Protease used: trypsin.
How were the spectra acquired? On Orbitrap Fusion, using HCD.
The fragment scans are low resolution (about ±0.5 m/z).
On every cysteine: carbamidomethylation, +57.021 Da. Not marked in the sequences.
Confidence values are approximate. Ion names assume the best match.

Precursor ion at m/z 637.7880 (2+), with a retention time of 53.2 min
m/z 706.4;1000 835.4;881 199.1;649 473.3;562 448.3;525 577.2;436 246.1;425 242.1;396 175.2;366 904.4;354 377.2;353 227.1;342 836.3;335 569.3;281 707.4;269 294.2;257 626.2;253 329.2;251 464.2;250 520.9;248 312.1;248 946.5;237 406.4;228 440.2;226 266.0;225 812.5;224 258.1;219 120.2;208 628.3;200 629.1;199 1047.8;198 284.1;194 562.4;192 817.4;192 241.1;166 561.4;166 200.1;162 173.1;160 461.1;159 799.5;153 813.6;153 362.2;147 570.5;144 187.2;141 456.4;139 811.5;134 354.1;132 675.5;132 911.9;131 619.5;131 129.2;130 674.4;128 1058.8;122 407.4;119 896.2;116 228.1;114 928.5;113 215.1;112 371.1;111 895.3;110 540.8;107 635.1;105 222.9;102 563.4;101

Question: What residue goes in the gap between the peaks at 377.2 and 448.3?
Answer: For a gap of 71.1, the match is alanine (A), with residue mass 71.0.

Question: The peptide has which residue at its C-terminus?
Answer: Arginine, i.e. R.

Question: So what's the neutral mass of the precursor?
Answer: By the relation M = (m/z − 1.00728) × 2, M is 1273.561 Da.

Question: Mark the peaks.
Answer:
175.2,y1
199.1,b2
246.1,y2
284.1,a3
294.2,b3-18
312.1,b3
377.2,y3
440.2,b4
448.3,y4
569.3,b5
577.2,y5
706.4,y6
707.4,y6 M+1
835.4,y7
836.3,y7 M+1

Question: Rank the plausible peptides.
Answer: [-17.0265]-QSLQEEEAMAR
How sure: firm, 99%

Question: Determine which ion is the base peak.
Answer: The peak at m/z 706.4 belongs to y6, i.e. the last 6 residues (EEAMAR), charge 1+.

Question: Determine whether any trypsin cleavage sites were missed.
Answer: Missed sites: 0.

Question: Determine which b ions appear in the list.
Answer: b2, b3, b4 and b5.